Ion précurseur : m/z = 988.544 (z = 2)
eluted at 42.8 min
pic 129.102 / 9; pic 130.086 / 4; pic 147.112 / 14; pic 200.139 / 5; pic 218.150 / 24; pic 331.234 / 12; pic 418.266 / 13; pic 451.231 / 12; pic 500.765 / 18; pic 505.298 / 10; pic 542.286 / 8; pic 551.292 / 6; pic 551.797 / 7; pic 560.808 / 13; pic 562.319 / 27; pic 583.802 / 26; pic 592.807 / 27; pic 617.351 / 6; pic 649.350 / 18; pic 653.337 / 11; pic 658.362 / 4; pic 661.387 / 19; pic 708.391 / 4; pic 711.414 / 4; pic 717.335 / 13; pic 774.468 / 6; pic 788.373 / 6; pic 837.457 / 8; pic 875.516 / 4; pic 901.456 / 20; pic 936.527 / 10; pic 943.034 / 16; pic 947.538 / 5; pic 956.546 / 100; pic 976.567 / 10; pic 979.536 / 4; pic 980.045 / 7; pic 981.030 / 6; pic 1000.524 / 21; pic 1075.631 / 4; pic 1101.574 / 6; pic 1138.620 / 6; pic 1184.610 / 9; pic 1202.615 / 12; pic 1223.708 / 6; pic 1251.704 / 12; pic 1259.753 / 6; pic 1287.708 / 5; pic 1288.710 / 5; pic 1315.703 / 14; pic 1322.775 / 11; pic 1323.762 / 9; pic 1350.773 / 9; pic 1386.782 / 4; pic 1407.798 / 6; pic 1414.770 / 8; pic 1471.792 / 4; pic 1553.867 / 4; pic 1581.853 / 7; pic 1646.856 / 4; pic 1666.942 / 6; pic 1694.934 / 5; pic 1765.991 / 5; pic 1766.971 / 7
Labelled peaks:
ion	m/z
y1	147.11
y2	218.15
y3	331.23
y4	418.27
y5	505.30
y6	562.32
y7	661.39
y8	774.47
y9	875.52
y10	976.57
y11	1075.63
y13	1259.75
b6	717.34
b7	788.37
b8	901.46
b9	1000.52
b9++	500.77
b10	1101.57
b10++	551.29
b11	1202.62
b12	1315.70
b13	1414.77
b14	1471.79
y1-H2O	129.10
y1-NH3	130.09
y2-H2O	200.14
b6-CH4SO	653.34
b8-CH4SO	837.46
b9-CH4SO	936.53
b10-H2O++	542.29
b11-CH4SO	1138.62
b11-H2O	1184.61
b11-H2O++	592.81
b12-CH4SO	1251.70
b12-H2O++	649.35
b13-CH4SO	1350.77
b14-CH4SO	1407.80
b16-CH4SO	1581.85
b17-CH4SO	1694.93
a12	1287.71
a13	1386.78
precursor-CH4SO++	956.55
precursor-H2O++	979.54
b10++ iso1	551.80
precursor-H2O++ iso1	980.05
a12 iso1	1288.71
Candidate: M[Oxidation]AIRNDALVTTIVGSSLAK
Est. probability: 99%
Formula: C84H150N24O28S; Theoretical neutral mass: 1975.0772 Da; Share of listed intensity explained: 79%; Precursor neutral mass: 1975.073 Da; Order not fixed by the main ion series: M1-D6

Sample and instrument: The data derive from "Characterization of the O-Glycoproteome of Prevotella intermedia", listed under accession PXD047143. Species: Prevotella intermedia ATCC 25611 = DSM 20706. Sample conditions: strain: ATCC 25611. Protein digestion was performed with trypsin. Mass spectrometer: Orbitrap Fusion Lumos.